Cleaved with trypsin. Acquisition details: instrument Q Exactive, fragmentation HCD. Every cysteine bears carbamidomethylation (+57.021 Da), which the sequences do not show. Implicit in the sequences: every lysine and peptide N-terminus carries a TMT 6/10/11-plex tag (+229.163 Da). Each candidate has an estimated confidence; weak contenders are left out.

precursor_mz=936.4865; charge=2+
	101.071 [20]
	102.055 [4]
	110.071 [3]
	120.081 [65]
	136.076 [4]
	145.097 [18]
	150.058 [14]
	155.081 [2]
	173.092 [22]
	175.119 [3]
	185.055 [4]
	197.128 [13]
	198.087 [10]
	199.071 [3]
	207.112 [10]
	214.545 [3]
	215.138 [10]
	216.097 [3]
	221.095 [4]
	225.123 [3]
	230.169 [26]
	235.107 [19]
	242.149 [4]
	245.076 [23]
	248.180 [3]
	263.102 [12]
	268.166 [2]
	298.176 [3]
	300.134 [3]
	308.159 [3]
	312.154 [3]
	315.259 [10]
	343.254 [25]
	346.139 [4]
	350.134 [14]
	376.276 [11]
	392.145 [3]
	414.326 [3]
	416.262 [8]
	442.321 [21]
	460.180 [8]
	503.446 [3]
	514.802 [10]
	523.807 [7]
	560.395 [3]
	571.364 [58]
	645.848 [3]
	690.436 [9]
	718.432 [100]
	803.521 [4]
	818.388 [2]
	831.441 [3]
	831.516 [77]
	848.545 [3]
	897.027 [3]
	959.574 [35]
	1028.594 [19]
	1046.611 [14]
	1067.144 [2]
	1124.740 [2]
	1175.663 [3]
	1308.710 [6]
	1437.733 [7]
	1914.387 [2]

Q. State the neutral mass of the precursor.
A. Take the m/z, subtract 1.00728, multiply what remains by 2, and you get 1870.958 Da.

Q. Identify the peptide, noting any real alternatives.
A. IVEFLQSFDEITAM
Certainty: high

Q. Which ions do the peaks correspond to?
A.
immonium Q	101.071
immonium E	102.055
immonium F	120.081
int. TA-CO	145.097
y1	150.058
int. TA-H2O	155.081
int. TA	173.092
int. IT-H2O	197.128
int. QS-H2O	198.087
int. SF-CO	207.112
int. IT	215.138
int. QS	216.097
y2	221.095
tag ion	230.169
int. SF	235.107
int. LQ	242.149
int. DE	245.076
int. FD	263.102
a1	315.259
b1	343.254
int. SFD	350.134
int. FDE	392.145
a2	414.326
b2	442.321
b3	571.364
a4	690.436
b4	718.432
a5	803.521
b5	831.516
b6	959.574
b7-H2O	1028.594
b7	1046.611
b8-H2O	1175.663
b9	1308.710
b10	1437.733